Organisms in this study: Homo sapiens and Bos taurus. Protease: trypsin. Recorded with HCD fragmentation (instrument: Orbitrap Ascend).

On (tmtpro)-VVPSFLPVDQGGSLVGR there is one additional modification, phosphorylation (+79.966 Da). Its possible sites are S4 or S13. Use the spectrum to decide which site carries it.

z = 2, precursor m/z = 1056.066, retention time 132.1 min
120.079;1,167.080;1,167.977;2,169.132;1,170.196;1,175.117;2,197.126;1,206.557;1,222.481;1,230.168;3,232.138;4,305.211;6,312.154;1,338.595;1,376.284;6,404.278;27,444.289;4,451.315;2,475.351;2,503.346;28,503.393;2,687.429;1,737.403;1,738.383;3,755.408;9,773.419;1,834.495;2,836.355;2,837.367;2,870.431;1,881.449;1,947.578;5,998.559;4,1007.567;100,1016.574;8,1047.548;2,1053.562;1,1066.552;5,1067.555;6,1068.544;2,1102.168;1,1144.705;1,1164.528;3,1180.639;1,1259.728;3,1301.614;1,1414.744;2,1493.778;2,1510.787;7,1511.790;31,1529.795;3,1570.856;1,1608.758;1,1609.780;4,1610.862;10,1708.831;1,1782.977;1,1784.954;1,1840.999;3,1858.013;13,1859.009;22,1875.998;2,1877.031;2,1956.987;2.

The modification is assigned to S13: (tmtpro)-VVPSFLPVDQGGS(ph)LVGR. The ions b5 at 834.495, b6 at 947.578 and y11 at 1164.528 fit S13 and not S4.

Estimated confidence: probable
What each peak is: y1 at 175.117 | y2 at 232.138 | y4 at 444.289 | y11 at 1164.528 | y15 at 1608.758 | b1 at 404.278 | b2 at 503.346 | b4 at 687.429 | b5 at 834.495 | b6 at 947.578 | y8-H3PO4 at 755.408 | y8-NH3 at 836.355 | y9-H3PO4 at 870.431 | y11-H3PO4 at 1066.552 | y15-H3PO4 at 1510.787 | a1 at 376.284 | a2 at 475.351 | precursor-NH3²⁺ at 1047.548 | int. PVD at 312.154 | imm. F at 120.079 | whole tag at 305.211 | y11-H3PO4 13C at 1067.555